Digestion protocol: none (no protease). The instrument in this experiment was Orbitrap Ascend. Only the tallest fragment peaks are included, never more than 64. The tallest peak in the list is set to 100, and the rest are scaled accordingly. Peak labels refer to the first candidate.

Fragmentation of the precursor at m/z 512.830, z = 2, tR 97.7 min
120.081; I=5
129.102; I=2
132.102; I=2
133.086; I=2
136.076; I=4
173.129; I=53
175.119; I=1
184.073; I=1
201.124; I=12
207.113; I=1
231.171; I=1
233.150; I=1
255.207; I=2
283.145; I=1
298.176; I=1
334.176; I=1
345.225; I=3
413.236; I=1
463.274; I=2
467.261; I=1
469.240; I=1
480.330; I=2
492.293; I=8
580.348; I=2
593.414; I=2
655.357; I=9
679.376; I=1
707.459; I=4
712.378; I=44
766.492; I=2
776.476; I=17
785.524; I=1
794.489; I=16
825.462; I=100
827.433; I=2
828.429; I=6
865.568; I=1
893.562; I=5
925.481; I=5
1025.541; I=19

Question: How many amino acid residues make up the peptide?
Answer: Number of residues: 9.

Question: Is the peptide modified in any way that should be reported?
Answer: No, none to report.

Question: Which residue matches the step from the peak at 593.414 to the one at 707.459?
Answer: For a gap of 114.045, the match is asparagine (N), with residue mass 114.043.

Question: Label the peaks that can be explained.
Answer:
- 132.10: y1
- 231.17: y2
- 480.33: b4
- 593.41: b5
- 707.46: b6
- 794.49: b7
- 893.56: b8
- 345.23: b6-18(2+)
- 776.48: b7-18
- 766.49: a7
- 865.57: a8

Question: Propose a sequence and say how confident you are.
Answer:
#1 RPLLLNSVL (prob. 0.99)
Likely also present: TVLGYFIGR (2+), giving y1 175.12, b2 201.12, y4 492.29, y5 655.36, y6 712.38, y7 825.46